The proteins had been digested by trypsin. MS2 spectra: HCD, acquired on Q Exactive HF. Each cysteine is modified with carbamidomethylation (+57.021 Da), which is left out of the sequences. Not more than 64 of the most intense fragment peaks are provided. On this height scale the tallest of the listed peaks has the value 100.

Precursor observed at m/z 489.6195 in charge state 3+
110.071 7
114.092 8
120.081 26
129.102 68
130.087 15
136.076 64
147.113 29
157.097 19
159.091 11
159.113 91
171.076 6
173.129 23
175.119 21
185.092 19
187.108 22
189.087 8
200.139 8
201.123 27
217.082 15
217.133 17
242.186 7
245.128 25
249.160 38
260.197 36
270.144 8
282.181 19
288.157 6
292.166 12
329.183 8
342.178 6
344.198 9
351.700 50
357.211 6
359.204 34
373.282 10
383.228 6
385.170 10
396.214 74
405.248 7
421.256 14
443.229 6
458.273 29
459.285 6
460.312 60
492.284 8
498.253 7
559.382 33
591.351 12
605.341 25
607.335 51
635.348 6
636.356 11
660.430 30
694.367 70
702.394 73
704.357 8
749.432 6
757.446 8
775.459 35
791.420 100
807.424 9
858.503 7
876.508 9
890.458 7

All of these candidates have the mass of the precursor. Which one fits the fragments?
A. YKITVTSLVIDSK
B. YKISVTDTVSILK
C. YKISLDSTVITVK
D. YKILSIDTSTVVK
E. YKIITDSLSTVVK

Answer: B (YKISVTDTVSILK).

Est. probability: 99%
Fragment ions: 129.102 -> y1-H2O, 130.087 -> y1-NH3, 136.076 -> immonium Y, 147.113 -> y1, 242.186 -> y2-H2O, 260.197 -> y2, 270.144 -> int(SVT-H2O), 288.157 -> int(SVT), 292.166 -> b2, 373.282 -> y3, 405.248 -> b3, 460.312 -> y4, 492.284 -> b4, 559.382 -> y5, 591.351 -> b5, 660.430 -> y6, 757.446 -> y7-H2O, 775.459 -> y7, 807.424 -> b7, 858.503 -> y8-H2O, 876.508 -> y8, 890.458 -> b8-H2O
Likely interfering peptide: YLPFVPSR, charge 2, m/z 489.77; its peaks: 175.119 -> y1, 359.204 -> y3, 458.273 -> y4, 605.341 -> y5, 702.394 -> y6